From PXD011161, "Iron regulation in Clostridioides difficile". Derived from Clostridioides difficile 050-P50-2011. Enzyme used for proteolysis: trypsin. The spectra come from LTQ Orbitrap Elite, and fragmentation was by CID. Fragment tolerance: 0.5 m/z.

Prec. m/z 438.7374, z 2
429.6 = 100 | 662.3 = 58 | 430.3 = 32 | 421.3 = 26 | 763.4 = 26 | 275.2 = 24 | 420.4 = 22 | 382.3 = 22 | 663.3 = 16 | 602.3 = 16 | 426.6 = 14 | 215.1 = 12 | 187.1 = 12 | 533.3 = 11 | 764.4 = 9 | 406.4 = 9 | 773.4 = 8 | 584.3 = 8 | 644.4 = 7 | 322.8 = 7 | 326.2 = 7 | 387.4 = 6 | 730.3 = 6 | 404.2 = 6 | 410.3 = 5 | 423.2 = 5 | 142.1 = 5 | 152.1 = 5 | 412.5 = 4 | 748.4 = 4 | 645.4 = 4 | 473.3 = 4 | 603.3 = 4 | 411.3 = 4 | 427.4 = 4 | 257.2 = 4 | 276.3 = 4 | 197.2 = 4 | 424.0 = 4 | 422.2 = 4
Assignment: LTEEEKK
Certainty: confident, 99%
Modified residues: none
Chemical formula: C37H65N9O15
Theoretical neutral mass: 875.4600 Da
Explained intensity: 67%
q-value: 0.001
Order taken from the database: none
Matched peaks: 429.6 [parent-18(2+)], 662.3 [y5], 763.4 [y6], 275.2 [y2], 382.3 [y6(2+)], 663.3 [y5 iso1], 602.3 [b5], 215.1 [b2], 187.1 [a2], 533.3 [y4], 764.4 [y6 iso1], 584.3 [b5-18], 644.4 [y5-18], 326.2 [b3-18], 730.3 [b6], 404.2 [y3], 473.3 [b4], 603.3 [b5 iso1], 257.2 [y2-18], 197.2 [b2-18]